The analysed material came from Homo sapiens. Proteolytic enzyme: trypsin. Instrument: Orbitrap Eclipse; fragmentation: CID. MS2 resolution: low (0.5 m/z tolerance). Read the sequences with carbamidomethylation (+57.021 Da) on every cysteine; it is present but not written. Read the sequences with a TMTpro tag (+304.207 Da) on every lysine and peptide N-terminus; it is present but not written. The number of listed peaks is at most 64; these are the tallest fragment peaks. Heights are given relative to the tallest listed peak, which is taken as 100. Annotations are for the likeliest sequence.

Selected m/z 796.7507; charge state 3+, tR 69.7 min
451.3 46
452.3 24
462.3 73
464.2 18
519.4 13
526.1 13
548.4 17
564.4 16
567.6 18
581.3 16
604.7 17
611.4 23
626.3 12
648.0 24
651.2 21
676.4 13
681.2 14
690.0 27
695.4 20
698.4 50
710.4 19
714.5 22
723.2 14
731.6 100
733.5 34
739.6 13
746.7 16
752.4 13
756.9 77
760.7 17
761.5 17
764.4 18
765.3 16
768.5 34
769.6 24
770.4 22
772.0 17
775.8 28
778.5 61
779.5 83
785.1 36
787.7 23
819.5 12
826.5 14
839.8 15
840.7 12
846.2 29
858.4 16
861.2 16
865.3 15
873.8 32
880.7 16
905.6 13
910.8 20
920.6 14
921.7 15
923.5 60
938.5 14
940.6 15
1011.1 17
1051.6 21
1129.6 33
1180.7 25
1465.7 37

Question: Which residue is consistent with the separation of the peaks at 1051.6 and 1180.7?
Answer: Spacing 129.1 -> glutamate (E), residue mass 129.0.

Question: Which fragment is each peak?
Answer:
mz,ion
451.3,y1 +K
611.4,y2 +C
698.4,y3 +S
826.5,y5 +GA
923.5,y6 +P
462.3,y6(2+)
519.4,y7(2+) +N
604.7,y10(2+) +GGG
581.3,b2 +LY
938.5,b5 +LDE
1051.6,b6 +L
1180.7,b7 +E
648.0,b9(2+) +GG
1465.7,b11 +GN
733.5,b11(2+)
846.2,b14(2+) +PGA
752.4,y4-17
920.6,b5-18
880.7,b15-18(2+)
676.4,b3-18 or b10(2+)

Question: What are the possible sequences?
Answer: LYLDELEGGGNPGASCK [99%]